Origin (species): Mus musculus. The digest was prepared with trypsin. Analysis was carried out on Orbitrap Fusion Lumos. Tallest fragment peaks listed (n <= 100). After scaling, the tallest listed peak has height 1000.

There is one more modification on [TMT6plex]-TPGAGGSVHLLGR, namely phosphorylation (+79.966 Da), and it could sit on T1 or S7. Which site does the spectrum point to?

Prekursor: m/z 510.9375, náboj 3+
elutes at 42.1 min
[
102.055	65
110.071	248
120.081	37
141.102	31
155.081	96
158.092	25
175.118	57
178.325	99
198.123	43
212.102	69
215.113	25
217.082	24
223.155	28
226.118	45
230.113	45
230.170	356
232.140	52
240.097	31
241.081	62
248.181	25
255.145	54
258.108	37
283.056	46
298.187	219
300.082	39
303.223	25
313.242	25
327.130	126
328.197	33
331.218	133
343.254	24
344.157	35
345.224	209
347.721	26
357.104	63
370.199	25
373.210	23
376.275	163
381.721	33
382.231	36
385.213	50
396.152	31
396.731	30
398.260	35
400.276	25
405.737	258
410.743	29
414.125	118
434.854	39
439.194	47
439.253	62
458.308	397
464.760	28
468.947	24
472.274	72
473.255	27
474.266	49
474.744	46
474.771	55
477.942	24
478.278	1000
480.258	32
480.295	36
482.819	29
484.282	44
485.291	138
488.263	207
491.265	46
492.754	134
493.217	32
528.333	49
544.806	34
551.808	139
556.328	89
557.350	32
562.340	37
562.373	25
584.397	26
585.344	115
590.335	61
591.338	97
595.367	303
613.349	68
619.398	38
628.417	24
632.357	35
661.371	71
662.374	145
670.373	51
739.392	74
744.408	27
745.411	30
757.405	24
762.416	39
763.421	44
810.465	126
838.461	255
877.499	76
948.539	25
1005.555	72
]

Take b1 at 331.218, b3 at 485.291 and b4 at 556.328: this evidence fits S7 and not T1. The modified residue is S7: [TMT6plex]-TPGAGGS[Phospho]VHLLGR.

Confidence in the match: 99%
Peak assignments: precursor-H3PO4^3 (478.278), y4 (458.308), intact tag (230.170), y5 (595.367), b8-H3PO4 (838.461), H immonium (110.071), y5^2 (298.187), y3 (345.224), b9-H3PO4^2 (488.263), y12-H3PO4^2 (551.808), b3 (485.291), b1 (331.218), internal PG (155.081), b4 (556.328), y9-H3PO4 (877.499), b7-H3PO4 (739.392), y11-H3PO4 (1005.555), b5 (613.349), y9-H3PO4^2 (439.253), y1 (175.118), y10-H3PO4^2 (474.771), y2 (232.140), b6 (670.373), a4 (528.333), internal PGA (226.118), y7-H3PO4^2 (382.231), b10-H3PO4^2 (544.806), y3-NH3 (328.197), y8-H3PO4^2 (410.743), y6^2 (347.721), a1 (303.223), y10-H3PO4 (948.539), y1-NH3 (158.092), a2 (400.276), y2-NH3 (215.113)